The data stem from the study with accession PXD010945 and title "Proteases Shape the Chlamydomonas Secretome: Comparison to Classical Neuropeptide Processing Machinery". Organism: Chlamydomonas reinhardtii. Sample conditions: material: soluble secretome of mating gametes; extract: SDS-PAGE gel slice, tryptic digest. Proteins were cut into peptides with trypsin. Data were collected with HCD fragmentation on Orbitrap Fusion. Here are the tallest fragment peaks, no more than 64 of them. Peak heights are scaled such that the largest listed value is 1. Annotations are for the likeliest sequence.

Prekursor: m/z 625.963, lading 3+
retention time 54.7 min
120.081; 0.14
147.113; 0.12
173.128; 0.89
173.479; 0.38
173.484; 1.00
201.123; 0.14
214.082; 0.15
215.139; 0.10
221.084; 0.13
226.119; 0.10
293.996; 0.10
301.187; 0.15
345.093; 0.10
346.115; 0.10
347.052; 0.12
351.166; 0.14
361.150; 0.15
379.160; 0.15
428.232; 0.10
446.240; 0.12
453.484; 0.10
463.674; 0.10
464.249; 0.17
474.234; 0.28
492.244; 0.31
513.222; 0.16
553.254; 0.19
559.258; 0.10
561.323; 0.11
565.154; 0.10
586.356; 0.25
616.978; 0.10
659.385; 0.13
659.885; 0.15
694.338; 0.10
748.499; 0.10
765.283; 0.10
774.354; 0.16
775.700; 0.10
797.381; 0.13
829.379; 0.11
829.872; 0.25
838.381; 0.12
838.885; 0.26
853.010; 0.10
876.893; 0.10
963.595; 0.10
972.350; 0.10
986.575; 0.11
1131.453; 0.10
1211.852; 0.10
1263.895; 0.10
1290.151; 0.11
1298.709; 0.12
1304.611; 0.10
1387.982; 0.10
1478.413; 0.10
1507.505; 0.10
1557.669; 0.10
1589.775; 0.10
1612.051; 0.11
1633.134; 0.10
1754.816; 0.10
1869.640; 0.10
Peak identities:
ion	m/z
y1	147.113
a2	173.128
b2	201.123
a3	301.187
y15+++	559.258
y6	586.356
y13++	694.338
y14++	774.354
y15-H2O++	829.379
y15-NH3++	829.872
y15++	838.381
Call: TVQC(cam)M(ox)VTGEHMPAASIK (prob. 0.55) / TVQC(cam)MVTGEHM(ox)PAASIK (prob. 0.35)
Protein: HNH nuclease domain-containing protein (CHLRE_09g403900v5, A8J1M7)